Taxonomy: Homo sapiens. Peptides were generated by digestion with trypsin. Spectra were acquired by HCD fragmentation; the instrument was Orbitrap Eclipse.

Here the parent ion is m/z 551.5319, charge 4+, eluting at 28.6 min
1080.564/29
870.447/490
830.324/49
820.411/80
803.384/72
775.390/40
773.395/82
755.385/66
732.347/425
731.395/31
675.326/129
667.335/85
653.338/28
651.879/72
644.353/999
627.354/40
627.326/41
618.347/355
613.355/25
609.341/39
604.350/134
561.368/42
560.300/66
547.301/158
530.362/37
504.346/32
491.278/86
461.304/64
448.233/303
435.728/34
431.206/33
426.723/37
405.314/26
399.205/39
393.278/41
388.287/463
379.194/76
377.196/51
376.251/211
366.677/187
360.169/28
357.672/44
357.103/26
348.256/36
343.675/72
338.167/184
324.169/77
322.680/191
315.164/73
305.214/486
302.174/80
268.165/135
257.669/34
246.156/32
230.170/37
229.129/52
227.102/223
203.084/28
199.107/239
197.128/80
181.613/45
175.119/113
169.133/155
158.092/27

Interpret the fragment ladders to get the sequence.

The uncharged mass of the precursor at m/z 551.5319 (4+) is 2202.098 Da.

In the y series, reading runs from the C-terminus and begins at water plus a proton (19.018):
y1 175.119: +156.101 = R
y2 246.156: +71.037 = A
y3 377.196: +131.040 = M
y4 448.233: +71.037 = A
y5 547.301: +99.068 = V
y6 644.353: +97.052 = P
y7 773.395: +129.042 = E
y8 870.447: +97.052 = P
From the final y ion to the whole peptide (MH+): 1332.66 = an unassigned stretch

We read the b series from the N-terminus, starting from a proton (1.007):
b1 376.251: +375.244 = A with the terminal +304.21
b2 491.278: +115.027 = D
b 830.324: +339.046 = an unassigned stretch

Given the precursor mass, the b ion at 830.324 and the y ion at 870.447 break bonds that are 503.34 apart: a mass that would fit A + K(+304.21)

Together the steps give (+304.21)-AD{339.046}{503.34}PEPVAMAR, with each open stretch written as its mass.

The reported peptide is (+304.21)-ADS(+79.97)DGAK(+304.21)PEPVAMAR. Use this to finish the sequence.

S(+79.97)DG accounts for the 339.046 gap (calc. 339.047).
AK(+304.21) accounts for the 503.34 gap (calc. 503.339).
Whole peptide: calculated 2202.100 Da, measured 2202.098.

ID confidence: secure, 99%
Annotated peaks: y1-NH3 at 158.092 | internal PV-CO at 169.133 | y1 at 175.119 | internal PV at 197.128 | internal PE-CO at 199.107 | internal AM at 203.084 | internal PE at 227.102 | y2-NH3 at 229.129 | y2 at 246.156 | internal PVA at 268.165 | whole tag at 305.214 | y6 2+ at 322.680 | a1 at 348.256 | y3-NH3 at 360.169 | b1 at 376.251 | y3 at 377.196 | internal PVAM at 399.205 | y8-H2O 2+ at 426.723 | y4-NH3 at 431.206 | y8 2+ at 435.728 | y4 at 448.233 | b2 at 491.278 | internal AK(+304.21) at 504.346 | internal K(+304.21)P at 530.362 | y5 at 547.301 | b3-H3PO4 at 560.300 | internal GAK(+304.21) at 561.368 | b7-H3PO4 2+ at 618.347 | y6-NH3 at 627.326 | y6 at 644.353 | y9 2+ at 651.879 | b7 2+ at 667.335 | b4-H3PO4 at 675.326 | b9-H3PO4 2+ at 731.395 | b5-H3PO4 at 732.347 | y7-H2O at 755.385 | y7 at 773.395 | b6-H3PO4 at 803.384 | b5 at 830.324 | y8 at 870.447